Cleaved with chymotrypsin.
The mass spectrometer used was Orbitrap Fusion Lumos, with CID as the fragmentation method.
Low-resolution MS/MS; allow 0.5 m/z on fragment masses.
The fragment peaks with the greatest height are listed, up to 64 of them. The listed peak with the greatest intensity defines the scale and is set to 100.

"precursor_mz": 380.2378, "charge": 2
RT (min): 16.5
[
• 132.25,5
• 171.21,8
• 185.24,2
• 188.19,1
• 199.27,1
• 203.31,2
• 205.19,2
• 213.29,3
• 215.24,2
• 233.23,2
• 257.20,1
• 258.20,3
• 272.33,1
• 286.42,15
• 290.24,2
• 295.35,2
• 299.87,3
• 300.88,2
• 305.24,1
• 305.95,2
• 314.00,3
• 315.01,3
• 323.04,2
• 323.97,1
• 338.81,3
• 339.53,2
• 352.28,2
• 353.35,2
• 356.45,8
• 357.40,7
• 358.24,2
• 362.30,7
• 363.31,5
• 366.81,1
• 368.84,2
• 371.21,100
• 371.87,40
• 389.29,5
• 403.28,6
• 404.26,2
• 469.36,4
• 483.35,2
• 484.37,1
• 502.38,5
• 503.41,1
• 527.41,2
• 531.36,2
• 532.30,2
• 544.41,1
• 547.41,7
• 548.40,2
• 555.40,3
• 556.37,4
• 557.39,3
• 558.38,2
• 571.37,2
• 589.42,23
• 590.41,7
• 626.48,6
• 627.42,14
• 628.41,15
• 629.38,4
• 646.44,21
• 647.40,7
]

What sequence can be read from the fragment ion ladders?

Since the precursor at m/z 380.2378 has charge 2+, its neutral mass is 758.461 Da.

y fragments, read from the C-terminus, starting with one water and one proton (19.018):
y1 132.25: +113.23 = L/I
y3 389.29: +257.04 = a gap (could be A + W, or E + K/Q, or R + T, in either order)
y4 502.38: +113.09 = L/I
y5 589.42: +87.04 = S
y6 646.44: +57.02 = G
Interval from the last y ion to the full peptide (MH+): 113.03 = L/I

b ions: N-terminus first, starting mass one proton (1.007):
b2 171.21: +170.20 = a gap (could be A + V, or G + L/I, in either order)
b3 258.20: +86.99 = S
b? 628.41: +370.21 = a stretch that the mass alone does not identify
Beyond the last b ion, up to the whole peptide (MH+, less water): 113.05 = L/I

Sequence with mass gaps: LGSL[257.04 Da]L. Read L as L or I.

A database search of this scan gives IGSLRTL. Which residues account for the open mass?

RT weighs 257.149, for the gap of 257.04.
Calculated mass 758.465 Da; observed 758.461 Da.

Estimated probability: 0.98
Identified fragments:
132.25: y1
171.21: b2
215.24: y2-H2O
258.20: b3
286.42: y5-H2O++
389.29: y3
502.38: y4
503.41: y4 13C
571.37: y5-H2O
589.42: y5
590.41: y5 13C
628.41: b6
646.44: y6
647.40: y6 13C